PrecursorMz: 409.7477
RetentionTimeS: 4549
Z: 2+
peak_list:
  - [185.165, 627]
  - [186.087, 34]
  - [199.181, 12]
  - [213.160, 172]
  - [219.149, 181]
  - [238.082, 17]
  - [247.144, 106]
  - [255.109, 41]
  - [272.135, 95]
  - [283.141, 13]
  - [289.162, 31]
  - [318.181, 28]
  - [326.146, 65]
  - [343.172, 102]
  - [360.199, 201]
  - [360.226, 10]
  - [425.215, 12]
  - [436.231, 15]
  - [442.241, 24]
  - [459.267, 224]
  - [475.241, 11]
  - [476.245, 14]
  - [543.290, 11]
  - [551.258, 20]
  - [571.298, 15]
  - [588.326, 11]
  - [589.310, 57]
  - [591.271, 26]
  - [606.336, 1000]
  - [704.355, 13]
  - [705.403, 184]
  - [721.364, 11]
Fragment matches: y2 = 289.162 | y3 = 360.199 | y4 = 459.267 | y5 = 606.336 | y6 = 705.403 | b2 = 213.160 | b3 = 360.226 | y2-NH3 = 272.135 | y3-NH3 = 343.172 | y4-NH3 = 442.241 | y5-NH3 = 589.310 | a2 = 185.165 | int(AN) = 186.087 | int(VF-CO) = 219.149 | int(VF) = 247.144 | int(FVA) = 318.181
Likeliest peptide: IVFVANR
ID confidence: high
Calculated mass: 817.4810 Da
Precursor error: -0.2 ppm
Cleavages seen: 5 of 6
Protein match: Protein TolB homolog (CT0636, Q8KEQ0)
Protein positions: 173-179
Observed mass: 817.481 Da
Order not fixed by the main ion series: N6-R7

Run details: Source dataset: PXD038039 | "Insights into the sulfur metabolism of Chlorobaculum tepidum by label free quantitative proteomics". Species: Chlorobaculum tepidum TLS. Sample conditions: material: whole cell lysate; time: 40 hours post incubation. Cleavage enzyme: trypsin. Ion dissociation was performed by HCD.